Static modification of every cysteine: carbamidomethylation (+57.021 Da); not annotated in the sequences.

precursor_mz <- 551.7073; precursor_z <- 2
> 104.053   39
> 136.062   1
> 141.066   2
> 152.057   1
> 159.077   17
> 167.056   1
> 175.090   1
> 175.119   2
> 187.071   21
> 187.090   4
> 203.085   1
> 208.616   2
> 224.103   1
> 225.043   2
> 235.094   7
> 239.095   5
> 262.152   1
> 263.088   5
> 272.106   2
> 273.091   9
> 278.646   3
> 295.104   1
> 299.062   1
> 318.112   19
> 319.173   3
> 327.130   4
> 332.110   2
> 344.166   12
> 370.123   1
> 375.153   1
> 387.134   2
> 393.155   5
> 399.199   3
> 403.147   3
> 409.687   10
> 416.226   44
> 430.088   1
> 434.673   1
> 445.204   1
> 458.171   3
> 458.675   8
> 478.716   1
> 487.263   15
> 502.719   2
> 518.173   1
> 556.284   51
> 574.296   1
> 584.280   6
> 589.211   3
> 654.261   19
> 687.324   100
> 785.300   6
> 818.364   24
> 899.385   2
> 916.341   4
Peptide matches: {"DAMMS[Phospho]APGSR": 0.99}
Modifications: phosphorylation on S5; Calculated monoisotopic mass: 1101.3984 Da; Share of listed intensity explained: 87%; Backbone bonds with an ion: 8 of 9
Peak identities:
m/z 687.32: y_7-H3PO4
m/z 556.28: y_6-H3PO4
m/z 416.23: y_4
m/z 104.05: imm(M)
m/z 818.36: y_8-H3PO4
m/z 187.07: b_2
m/z 654.26: y_6
m/z 318.11: b_3
m/z 159.08: a_2
m/z 487.26: y_5
m/z 344.17: y_7-H3PO4^2
m/z 409.69: y_8-H3PO4^2
m/z 458.68: y_8^2
m/z 235.09: internal-MM-CO
m/z 785.30: y_7
m/z 393.16: y_7^2
m/z 263.09: internal-MM
m/z 916.34: y_8
m/z 589.21: b_6-H3PO4
m/z 278.65: y_6-H3PO4^2
m/z 319.17: y_3
m/z 399.20: y_4-NH3
m/z 502.72: p-H3PO4^2
m/z 175.12: y_1
m/z 175.09: internal-AM-CO
m/z 262.15: y_2
m/z 518.17: b_5-H3PO4
m/z 203.09: internal-AM
m/z 445.20: y_9-H3PO4^2
m/z 430.09: internal-MMS[Phospho]

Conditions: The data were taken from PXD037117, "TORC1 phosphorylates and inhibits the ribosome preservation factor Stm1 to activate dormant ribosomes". Species in the dataset: Saccharomyces cerevisiae and Homo sapiens. Conditions of this sample: extract: phosphopeptides (Fe(III)-IMAC enrichment). Recorded on Orbitrap Fusion Lumos.